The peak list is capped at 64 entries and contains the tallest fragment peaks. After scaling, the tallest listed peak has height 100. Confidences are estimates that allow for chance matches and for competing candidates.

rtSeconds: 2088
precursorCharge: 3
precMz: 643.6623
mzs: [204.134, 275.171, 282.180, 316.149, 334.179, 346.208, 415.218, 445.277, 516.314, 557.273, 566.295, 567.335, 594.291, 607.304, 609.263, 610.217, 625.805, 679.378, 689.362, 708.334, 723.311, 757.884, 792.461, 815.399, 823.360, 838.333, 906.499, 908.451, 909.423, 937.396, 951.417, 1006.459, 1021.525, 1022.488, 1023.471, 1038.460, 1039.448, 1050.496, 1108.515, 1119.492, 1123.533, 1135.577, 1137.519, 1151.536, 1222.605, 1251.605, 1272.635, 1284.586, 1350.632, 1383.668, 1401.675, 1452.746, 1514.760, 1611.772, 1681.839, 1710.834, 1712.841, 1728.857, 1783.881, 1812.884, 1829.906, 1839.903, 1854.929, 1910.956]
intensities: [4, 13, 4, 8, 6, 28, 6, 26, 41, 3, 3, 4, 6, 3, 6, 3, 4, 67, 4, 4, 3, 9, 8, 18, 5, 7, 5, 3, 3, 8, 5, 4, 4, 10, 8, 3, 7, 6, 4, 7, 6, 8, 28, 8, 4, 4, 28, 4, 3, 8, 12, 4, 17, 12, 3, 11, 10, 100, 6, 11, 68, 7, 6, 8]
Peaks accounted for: y2+ 204.134; y3+ 275.171; y4+ 346.208; y5+ 445.277; y6+ 516.314; y7+ 679.378; y8+ 792.461; y9+ 906.499; y10+ 1021.525; y11+ 1135.577; y12+ 1272.635; y13+ 1401.675; y14+ 1514.760; y14++ 757.884; y15++ 815.399; y16+ 1728.857; y17+ 1829.906; b4+ 415.218; b8+ 908.451; b9+ 1023.471; b10+ 1137.519; b11++ 625.805; y13-H2O+ 1383.668; y15-H2O+ 1611.772; y16-H2O+ 1710.834; y17-NH3+ 1812.884; b3-H2O+ 282.180; int(TVD) 316.149; int(YAV) 334.179
ID: VTVDLEHNDNIYAVAAGK
Estimated confidence: 99%
Could also be: -
PTMs: none; Elemental formula: C84H133N23O29; Calculated monoisotopic mass: 1927.9640 Da; Mass error: +0.6 ppm; Bond coverage: 16 of 17; Protein: Beta-barrel porin type 2 (CCNA_00162, A0A0H3C3X1); Taxon: Caulobacter vibrioides; Stretches of unproven order: G17-K18

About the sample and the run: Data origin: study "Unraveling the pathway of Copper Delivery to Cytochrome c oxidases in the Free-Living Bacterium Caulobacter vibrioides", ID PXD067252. This one is from Caulobacter vibrioides NA1000. Sample conditions: strain: NA1000; material: whole cells. Protease used: trypsin. Recorded on timsTOF Pro.